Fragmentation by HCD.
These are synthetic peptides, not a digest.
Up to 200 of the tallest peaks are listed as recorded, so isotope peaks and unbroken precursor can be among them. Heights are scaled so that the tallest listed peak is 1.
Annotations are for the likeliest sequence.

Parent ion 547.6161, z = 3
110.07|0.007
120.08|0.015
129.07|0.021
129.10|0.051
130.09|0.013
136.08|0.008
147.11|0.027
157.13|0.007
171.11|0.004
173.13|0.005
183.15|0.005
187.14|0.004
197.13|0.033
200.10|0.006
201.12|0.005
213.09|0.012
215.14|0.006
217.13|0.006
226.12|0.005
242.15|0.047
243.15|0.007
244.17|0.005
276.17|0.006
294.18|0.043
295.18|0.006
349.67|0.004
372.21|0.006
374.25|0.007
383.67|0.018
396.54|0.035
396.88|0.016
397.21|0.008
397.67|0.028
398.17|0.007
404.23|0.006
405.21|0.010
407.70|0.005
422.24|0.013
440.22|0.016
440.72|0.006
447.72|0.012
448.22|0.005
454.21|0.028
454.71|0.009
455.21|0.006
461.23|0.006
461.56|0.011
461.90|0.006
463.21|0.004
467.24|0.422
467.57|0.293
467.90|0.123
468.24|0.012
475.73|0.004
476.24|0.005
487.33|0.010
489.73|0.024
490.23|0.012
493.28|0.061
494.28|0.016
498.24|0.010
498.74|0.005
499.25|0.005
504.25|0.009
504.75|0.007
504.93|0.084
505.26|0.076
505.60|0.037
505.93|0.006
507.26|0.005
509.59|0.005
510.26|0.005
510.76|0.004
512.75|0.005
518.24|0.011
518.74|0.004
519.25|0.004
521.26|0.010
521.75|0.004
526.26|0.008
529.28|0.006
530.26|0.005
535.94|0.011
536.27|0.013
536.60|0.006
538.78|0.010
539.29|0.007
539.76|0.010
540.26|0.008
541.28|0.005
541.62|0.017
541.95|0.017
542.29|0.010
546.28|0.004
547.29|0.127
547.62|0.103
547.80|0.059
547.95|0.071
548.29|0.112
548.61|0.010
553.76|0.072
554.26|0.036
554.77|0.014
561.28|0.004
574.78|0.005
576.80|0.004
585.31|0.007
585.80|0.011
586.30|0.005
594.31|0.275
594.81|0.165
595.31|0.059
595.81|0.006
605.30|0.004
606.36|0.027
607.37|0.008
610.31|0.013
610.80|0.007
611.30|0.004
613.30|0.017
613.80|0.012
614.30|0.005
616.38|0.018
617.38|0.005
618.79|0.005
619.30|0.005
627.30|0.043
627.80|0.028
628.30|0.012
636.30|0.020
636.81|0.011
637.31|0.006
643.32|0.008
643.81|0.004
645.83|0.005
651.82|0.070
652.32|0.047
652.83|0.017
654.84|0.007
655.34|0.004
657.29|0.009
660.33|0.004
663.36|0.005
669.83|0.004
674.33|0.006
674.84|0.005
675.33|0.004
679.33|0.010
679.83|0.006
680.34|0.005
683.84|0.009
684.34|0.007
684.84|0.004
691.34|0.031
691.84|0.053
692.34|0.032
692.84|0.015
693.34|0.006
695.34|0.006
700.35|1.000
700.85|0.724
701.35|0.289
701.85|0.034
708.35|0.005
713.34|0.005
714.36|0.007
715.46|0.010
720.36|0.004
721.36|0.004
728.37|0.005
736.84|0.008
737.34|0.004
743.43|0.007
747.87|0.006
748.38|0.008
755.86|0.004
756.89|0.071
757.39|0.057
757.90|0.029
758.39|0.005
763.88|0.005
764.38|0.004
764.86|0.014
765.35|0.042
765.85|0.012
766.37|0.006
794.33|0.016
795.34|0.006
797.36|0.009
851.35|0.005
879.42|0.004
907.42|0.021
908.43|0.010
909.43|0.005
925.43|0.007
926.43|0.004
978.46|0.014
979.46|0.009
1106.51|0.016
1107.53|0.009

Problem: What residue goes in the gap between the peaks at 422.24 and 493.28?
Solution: For a gap of 71.04, the match is alanine (A), with residue mass 71.04.

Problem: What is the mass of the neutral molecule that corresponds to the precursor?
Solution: By the relation M = (m/z − 1.00728) × 3, M is 1639.826 Da.

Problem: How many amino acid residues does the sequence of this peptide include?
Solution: Length: 15 residues.

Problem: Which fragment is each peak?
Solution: 147.11 [y1 +K], 294.18 [y2 +F], 422.24 [y3 +Q], 493.28 [y4 +A], 606.36 [y5 +I], 743.43 [y6 +H], 372.21 [y6 2+], 594.31 [y10 2+], 651.82 [y11 2+ +D], 700.35 [y12 2+ +P], 467.24 [y12 3+], 756.89 [y13 2+ +L], 504.93 [y13 3+], 129.07 [b2 +GA], 242.15 [b3 +L], 518.24 [b10 2+], 574.78 [b11 2+ +I], 610.31 [b12 2+ +A], 747.87 [b14 2+ +QF], 129.10 [y1-H2O], 130.09 [y1-NH3], 276.17 [y2-H2O], 404.23 [y3-H2O], 405.21 [y3-NH3], 585.80 [y10-NH3 2+], 643.32 [y11-NH3 2+], 691.34 [y12-H2O 2+], 691.84 [y12-NH3 2+], 748.38 [y13-NH3 2+], 507.26 [b6-H2O], 663.36 [b7-H2O], 721.36 [b8-NH3], 541.62 [precursor-H2O 3+], 541.95 [precursor-NH3 3+], 200.10 [internal AQ], 213.09 [internal PD], 110.07 [immonium H], 120.08 [immonium F], 243.15 [b3 M+1], 295.18 [y2 M+1], 467.57 [y12 3+ M+1], 467.90 [y12 3+ M+2], 468.24 [y12 3+ M+3], 494.28 [y4 M+1], 505.26 [y13 3+ M+1], 505.60 [y13 3+ M+2], 505.93 [y13 3+ M+3], 518.74 [b10 2+ M+1], 519.25 [b10 2+ M+2], 586.30 [y10-NH3 2+ M+1], 594.81 [y10 2+ M+1], 595.31 [y10 2+ M+2], 595.81 [y10 2+ M+3], 607.37 [y5 M+1], 652.32 [y11 2+ M+1], 652.83 [y11 2+ M+2], 692.34 [y12-NH3 2+ M+1], 692.84 [y12-NH3 2+ M+2], 693.34 [y12-NH3 2+ M+3], 700.85 [y12 2+ M+1], 701.35 [y12 2+ M+2], 701.85 [y12 2+ M+3], 757.39 [y13 2+ M+1], 757.90 [y13 2+ M+2]

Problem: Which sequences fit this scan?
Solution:
1. GALPDARGC[+57.0215]HIAQFK | 99%